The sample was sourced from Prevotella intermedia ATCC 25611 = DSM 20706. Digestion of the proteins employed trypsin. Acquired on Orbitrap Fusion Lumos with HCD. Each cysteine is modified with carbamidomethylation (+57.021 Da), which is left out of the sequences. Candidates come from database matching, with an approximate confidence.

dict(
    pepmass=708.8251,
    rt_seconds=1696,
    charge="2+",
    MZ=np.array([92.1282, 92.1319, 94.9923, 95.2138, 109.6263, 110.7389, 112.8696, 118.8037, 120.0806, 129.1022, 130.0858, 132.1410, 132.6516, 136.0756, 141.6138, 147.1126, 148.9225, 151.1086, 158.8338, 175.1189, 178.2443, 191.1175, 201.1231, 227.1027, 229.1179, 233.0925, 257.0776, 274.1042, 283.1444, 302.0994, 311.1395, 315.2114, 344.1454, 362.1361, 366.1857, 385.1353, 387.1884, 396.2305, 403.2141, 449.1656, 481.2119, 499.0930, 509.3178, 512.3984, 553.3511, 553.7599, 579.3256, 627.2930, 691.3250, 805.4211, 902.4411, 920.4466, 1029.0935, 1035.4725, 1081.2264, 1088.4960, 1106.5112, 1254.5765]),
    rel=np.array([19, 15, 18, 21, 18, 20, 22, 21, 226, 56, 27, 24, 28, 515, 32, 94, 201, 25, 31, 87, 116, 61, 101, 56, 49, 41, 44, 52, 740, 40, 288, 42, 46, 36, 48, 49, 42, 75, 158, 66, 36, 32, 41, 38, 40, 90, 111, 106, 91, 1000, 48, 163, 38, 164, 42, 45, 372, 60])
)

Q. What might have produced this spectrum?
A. YFADDPEFKER (high)

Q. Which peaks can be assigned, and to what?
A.
120.0806  Imm-F
136.0756  Imm-Y
175.1189  y1+
227.1027  internal PE
283.1444  a2+
302.0994  internal ADD
311.1395  b2+
403.2141  y6++
449.1656  internal FADD
553.7599  y9++
579.3256  y4+
627.2930  y10++
805.4211  y6+
902.4411  y7-H2O+
920.4466  y7+
1035.4725  y8+
1088.4960  y9-H2O+
1106.5112  y9+